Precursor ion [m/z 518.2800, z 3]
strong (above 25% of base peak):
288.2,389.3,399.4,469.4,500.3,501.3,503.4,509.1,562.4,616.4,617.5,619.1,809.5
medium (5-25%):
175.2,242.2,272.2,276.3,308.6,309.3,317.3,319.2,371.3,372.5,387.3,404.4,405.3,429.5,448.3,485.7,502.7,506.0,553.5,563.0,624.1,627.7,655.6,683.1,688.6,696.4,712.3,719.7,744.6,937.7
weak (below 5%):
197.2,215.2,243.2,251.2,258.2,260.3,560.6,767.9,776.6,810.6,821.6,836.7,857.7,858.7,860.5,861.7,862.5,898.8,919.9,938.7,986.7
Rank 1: (cam)-MKLHELKPAEGSR
Confidence in the match: 85%
Next best: none of these, probability 15%
Chemical formula: C66H113N21O20S
Theoretical neutral mass: 1551.8191 Da
Error: -0.6 ppm
Matched intensity: 52%
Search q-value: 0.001
Protein's organism: Staphylococcus aureus
Measured neutral mass: 1551.818 Da
Order not shown by the fragments: G11-S12
Assignments: y(1) at 175.2 | y(5)(2+) at 260.3 | y(6)(2+) at 308.6 | b(2) at 317.3 | y(3) at 319.2 | b(6)(2+) at 405.3 | y(8)(2+) at 429.5 | y(4) at 448.3 | b(7)(2+) at 469.4 | b(8)-18(2+) at 509.1 | y(10)(2+) at 562.4 | y(6) at 616.4 | y(6) iso1 at 617.5 | y(11)(2+) at 619.1 | y(12)(2+) at 683.1 | b(5) at 696.4 | y(7) at 744.6 | b(6) at 809.5 | b(6) iso1 at 810.6 | y(8) at 857.7 | y(8) iso1 at 858.7 | b(7) at 937.7 | b(7) iso1 at 938.7 | y(9) at 986.7

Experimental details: Source species: Staphylococcus aureus subsp. aureus str. Newman. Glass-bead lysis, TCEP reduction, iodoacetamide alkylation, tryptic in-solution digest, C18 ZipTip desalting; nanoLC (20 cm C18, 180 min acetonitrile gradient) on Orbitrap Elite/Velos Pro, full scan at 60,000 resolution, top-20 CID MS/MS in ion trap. Recorded for this sample: strain: Newman; material: cells; medium: chemically defined medium without methionine; treatment: methionine addition after methionine deprivation; dose: 10 mM methionine. Proteins were subjected to digestion with trypsin. MS2 resolution: low (0.5 m/z tolerance).